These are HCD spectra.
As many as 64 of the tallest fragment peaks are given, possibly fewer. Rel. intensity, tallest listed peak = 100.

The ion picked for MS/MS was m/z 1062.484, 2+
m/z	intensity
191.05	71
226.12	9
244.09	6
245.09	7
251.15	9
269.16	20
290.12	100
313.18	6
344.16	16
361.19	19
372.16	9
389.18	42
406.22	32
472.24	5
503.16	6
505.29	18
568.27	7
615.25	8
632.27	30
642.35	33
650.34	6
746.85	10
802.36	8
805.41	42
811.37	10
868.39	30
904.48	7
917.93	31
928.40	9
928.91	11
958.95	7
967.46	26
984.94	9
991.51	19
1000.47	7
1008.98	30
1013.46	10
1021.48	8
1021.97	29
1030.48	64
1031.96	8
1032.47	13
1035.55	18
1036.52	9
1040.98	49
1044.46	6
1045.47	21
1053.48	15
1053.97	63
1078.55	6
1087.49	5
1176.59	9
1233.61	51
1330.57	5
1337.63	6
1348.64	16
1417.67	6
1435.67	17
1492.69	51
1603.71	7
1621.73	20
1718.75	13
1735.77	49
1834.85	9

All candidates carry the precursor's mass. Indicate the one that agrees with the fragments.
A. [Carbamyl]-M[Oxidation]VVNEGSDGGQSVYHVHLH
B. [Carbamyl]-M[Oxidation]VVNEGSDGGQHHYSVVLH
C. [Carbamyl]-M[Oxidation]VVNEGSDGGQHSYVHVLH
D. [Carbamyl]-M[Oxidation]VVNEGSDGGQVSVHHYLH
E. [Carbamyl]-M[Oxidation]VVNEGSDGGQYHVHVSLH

A
b and y ions matched: 27 for A, 21 for B, 22 for C, 22 for D and 21 for E.

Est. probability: 0.99
Annotated peaks:
mz,ion
290.12,b2
191.05,b1
1030.48,precursor-CH4SO++
1053.97,precursor-NH3++
1233.61,y11
1492.69,y14
1735.77,y16
389.18,b3
805.41,y6
642.35,y5
406.22,y3
917.93,y17++
632.27,b5
868.39,y16++
967.46,y18++
269.16,y2
1621.73,y15
361.19,a3
991.51,y8
505.29,y4
1435.67,y13
1348.64,y12
1053.48,precursor-H2O++
1718.75,b16
928.91,b17++ isotope
746.85,y14++
811.37,y15++
251.15,y2-H2O
226.12,b2-CH4SO
1834.85,y17
1176.59,y10
928.40,b17++
984.94,b18++
802.36,y15-H2O++
615.25,b5-NH3
1603.71,y15-H2O
568.27,b5-CH4SO
904.48,y7
244.09,NE internal
313.18,VVN internal
1417.67,y13-H2O